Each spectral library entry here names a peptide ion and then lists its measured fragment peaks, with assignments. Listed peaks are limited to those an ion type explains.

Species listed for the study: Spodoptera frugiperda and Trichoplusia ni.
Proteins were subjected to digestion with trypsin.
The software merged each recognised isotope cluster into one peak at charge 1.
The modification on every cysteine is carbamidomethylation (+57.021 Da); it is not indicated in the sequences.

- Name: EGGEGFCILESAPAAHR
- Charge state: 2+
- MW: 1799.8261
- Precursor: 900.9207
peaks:
110.072 <10%> imm. H
120.081 <14%> imm. F
133.043 <9%> imm. C(cam)
175.119 <47%> y1
187.071 <49%> b2
244.093 <37%> b3
246.127 <10%> int. CI-CO
274.121 <13%> int. CI
312.179 <14%> y2
383.215 <8%> y3
412.143 <24%> b5-H2O
551.306 <63%> y5
559.213 <21%> b6-H2O
622.343 <26%> y6
709.374 <62%> y7
820.408 <12%> y8-H2O
838.416 <66%> y8
951.500 <100%> y9
1064.586 <40%> y10
1224.615 <54%> y11
1371.684 <9%> y12
1428.699 <8%> y13
Chance of being right: 0.99

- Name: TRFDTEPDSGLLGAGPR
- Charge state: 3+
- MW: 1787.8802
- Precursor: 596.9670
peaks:
120.081 <68%> imm. F
175.119 <23%> y1
255.145 <13%> y2-NH3
329.193 <14%> y3
400.231 <12%> y4
457.252 <100%> y5
520.254 <19%> b4
570.340 <60%> y6
666.390 <19%> y7-NH3
722.344 <18%> b14-NH3²⁺
740.443 <16%> y8
750.341 <50%> b6
827.473 <23%> y9
942.500 <12%> y10
962.418 <15%> b8
1106.475 <36%> b10
Chance of being right: 0.99

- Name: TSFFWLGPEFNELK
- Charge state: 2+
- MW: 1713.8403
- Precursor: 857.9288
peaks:
120.081 <100%> imm. F
129.102 <11%> y1-H2O
130.086 <7%> y1-NH3
147.113 <11%> y1
155.082 <4%> int. GP
159.092 <28%> imm. W
171.077 <7%> b2-H2O
189.087 <8%> b2
199.108 <5%> int. PE-CO
227.103 <10%> int. PE
235.108 <6%> int. SF
244.093 <9%> int. NE
260.197 <7%> y2
267.149 <13%> int. FF-CO
284.124 <10%> int. GPE
295.145 <7%> int. FF
306.161 <7%> int. FW-CO
318.145 <50%> b3-H2O
334.155 <16%> int. FW
336.155 <22%> b3
382.176 <4%> int. SFF
391.160 <5%> int. EFN
455.229 <7%> a4
483.228 <6%> b4
503.283 <10%> y4
650.352 <14%> y5
669.304 <6%> b5
876.446 <20%> y7
916.442 <5%> y8-NH3
933.467 <74%> y8
1046.552 <34%> y9
1232.632 <14%> y10
Chance of being right: 0.99

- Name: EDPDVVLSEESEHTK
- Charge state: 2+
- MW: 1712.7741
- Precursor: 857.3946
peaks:
110.071 <10%> imm. H
129.102 <11%> y1-H2O
130.086 <4%> y1-NH3
147.113 <11%> y1
185.092 <8%> int. DP-CO
213.087 <100%> int. DP
217.082 <9%> a2
227.066 <8%> b2-H2O
239.114 <9%> int. HT
245.077 <10%> b2
248.161 <8%> y2
312.156 <72%> int. PDV
324.118 <7%> b3-H2O
328.113 <10%> int. DPD
367.208 <12%> y3-H2O
385.219 <23%> y3
411.224 <22%> int. PDVV
427.184 <5%> int. DPDV
439.146 <25%> b4-H2O
457.158 <8%> b4
514.262 <5%> y4
538.213 <11%> b5-H2O
556.224 <23%> b5
601.293 <14%> y5
655.293 <13%> b6
730.336 <12%> y6
859.378 <12%> y7
928.398 <12%> y8-H2O
946.410 <60%> y8
1041.484 <15%> y9-H2O
1059.496 <69%> y9
1140.552 <11%> y10-H2O
1158.565 <50%> y10
1257.637 <10%> y11
1372.662 <5%> y12
1469.703 <6%> y13
Chance of being right: 0.99

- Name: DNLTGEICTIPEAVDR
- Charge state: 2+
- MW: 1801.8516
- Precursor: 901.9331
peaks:
159.076 <6%> int. TG
175.119 <49%> y1
187.071 <4%> int. GE
197.128 <11%> int. LT-H2O
199.107 <9%> int. PE-CO
202.082 <6%> a2
212.066 <7%> b2-H2O
213.050 <5%> b2-NH3
215.139 <8%> int. LT
227.102 <14%> int. PE
230.077 <70%> b2
288.118 <11%> int. TGE
290.146 <8%> y2
298.140 <11%> int. PEA
315.167 <6%> a3
343.161 <19%> b3
389.215 <5%> y3
397.208 <6%> int. PEAV
401.204 <6%> int. LTGE
426.198 <6%> b4-H2O
427.182 <10%> b4-NH3
444.210 <9%> b4
460.253 <18%> y4
613.245 <13%> b6-NH3
630.272 <8%> b6
669.321 <11%> y6-NH3
686.346 <100%> y6
726.334 <6%> b7-NH3
799.432 <14%> y7
1043.481 <5%> y9-NH3
1060.506 <58%> y9
1173.591 <38%> y10
1302.632 <8%> y11
1359.654 <35%> y12
1460.703 <21%> y13
Chance of being right: 0.99

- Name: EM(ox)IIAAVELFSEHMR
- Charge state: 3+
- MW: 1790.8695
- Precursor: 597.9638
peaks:
110.071 <26%> imm. H
120.081 <100%> imm. F
175.119 <39%> y1
213.086 <14%> b2-CH4SO
242.150 <23%> int. AAV
256.166 <25%> int. IAA
259.075 <62%> b2-H2O
277.086 <25%> b2
298.212 <12%> int. IIA
300.155 <19%> int. AVE
342.200 <13%> int. VEL
371.191 <38%> int. AAVE
372.158 <22%> b3-H2O
413.241 <15%> int. AVEL
439.259 <15%> b4-CH4SO
443.219 <12%> y3
659.293 <49%> y5
806.360 <73%> y6
919.443 <43%> y7
1030.474 <19%> y8-H2O
1048.487 <52%> y8
1147.565 <11%> y9
Chance of being right: 0.99